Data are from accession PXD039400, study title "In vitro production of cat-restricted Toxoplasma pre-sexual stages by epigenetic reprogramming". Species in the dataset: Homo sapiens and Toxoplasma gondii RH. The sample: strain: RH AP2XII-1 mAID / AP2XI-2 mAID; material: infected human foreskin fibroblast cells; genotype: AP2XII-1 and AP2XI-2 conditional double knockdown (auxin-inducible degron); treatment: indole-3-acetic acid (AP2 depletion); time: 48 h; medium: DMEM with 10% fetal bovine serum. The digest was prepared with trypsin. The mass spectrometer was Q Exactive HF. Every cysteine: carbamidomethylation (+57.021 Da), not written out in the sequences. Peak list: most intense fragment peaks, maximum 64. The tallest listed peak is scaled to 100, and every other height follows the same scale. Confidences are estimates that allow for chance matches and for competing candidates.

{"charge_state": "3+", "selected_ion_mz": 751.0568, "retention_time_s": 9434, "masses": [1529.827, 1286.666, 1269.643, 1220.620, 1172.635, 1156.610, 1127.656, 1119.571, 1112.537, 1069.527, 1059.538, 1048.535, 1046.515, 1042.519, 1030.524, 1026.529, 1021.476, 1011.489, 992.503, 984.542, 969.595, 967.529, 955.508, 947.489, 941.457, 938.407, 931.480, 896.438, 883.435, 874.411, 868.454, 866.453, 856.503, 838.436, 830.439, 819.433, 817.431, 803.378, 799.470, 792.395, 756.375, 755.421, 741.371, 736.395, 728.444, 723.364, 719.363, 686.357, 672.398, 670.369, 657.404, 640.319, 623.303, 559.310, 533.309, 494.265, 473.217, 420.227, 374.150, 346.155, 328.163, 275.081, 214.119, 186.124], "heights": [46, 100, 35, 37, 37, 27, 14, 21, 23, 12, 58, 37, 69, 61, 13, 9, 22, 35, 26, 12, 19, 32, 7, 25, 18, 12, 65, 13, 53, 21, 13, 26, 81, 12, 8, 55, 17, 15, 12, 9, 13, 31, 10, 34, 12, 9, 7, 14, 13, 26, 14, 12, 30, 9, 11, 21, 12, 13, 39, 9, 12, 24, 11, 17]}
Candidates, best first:
* CNVVGKPVITATQM(+15.99)LESM(+15.99)IK [secure]
Theoretical neutral mass: 2250.1422 Da
Error: +2.8 ppm
Backbone bonds with an ion: 10 of 19
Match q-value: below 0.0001
Observed mass: 2250.149 Da
Order not fixed by the main ion series: C1-N2, G5-I9, T10-A11, S17-K20
Peak labels:
494.265	y4
623.303	y5
736.395	y6
883.435	y7
1011.489	y8
1112.537	y9
275.081	b2
374.150	b3
473.217	b4
967.529	b9
559.310	y5-CH4SO
672.398	y6-CH4SO
719.363	y6-NH3
819.433	y7-CH4SO
947.489	y8-CH4SO
1048.535	y9-CH4SO
1119.571	y10-CH4SO
1220.620	y11-CH4SO
1529.827	y14-CH4SO
640.319	b6-H2O
346.155	a3